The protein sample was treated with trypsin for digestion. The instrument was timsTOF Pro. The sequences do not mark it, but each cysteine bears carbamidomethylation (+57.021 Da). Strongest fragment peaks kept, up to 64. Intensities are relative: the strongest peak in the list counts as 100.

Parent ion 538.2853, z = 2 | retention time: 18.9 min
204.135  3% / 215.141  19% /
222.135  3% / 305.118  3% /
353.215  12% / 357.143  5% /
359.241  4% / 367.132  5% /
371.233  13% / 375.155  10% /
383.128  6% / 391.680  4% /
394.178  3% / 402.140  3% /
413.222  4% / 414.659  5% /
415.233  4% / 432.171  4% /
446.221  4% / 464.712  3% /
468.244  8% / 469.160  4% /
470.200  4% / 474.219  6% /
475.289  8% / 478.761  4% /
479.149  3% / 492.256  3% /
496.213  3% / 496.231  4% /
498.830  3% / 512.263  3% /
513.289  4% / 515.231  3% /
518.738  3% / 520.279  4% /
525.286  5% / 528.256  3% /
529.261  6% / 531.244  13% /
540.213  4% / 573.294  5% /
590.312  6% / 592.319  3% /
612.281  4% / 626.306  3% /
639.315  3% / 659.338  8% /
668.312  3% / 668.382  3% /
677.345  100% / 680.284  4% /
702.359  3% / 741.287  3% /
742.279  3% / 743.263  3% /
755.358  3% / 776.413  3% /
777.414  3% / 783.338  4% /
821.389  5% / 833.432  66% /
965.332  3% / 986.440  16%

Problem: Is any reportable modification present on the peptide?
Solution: None to report.

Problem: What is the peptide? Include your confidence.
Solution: EIGVSDTAVGK (confidence 0.99)

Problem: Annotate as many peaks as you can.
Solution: 204.135 [y2] | 215.141 [a2] | 468.244 [b5-H2O] | 475.289 [y5] | 573.294 [y6-NH3] | 590.312 [y6] | 659.338 [y7-H2O] | 677.345 [y7] | 755.358 [b8-H2O] | 776.413 [y8] | 833.432 [y9]

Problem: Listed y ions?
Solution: y2, y5, y6, y7, y8 and y9.

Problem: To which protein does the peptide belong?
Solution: Ubiquinol-cytochrome C reductase chaperone (CCNA_01429, A0A0H3C9C4), residues 88 to 98.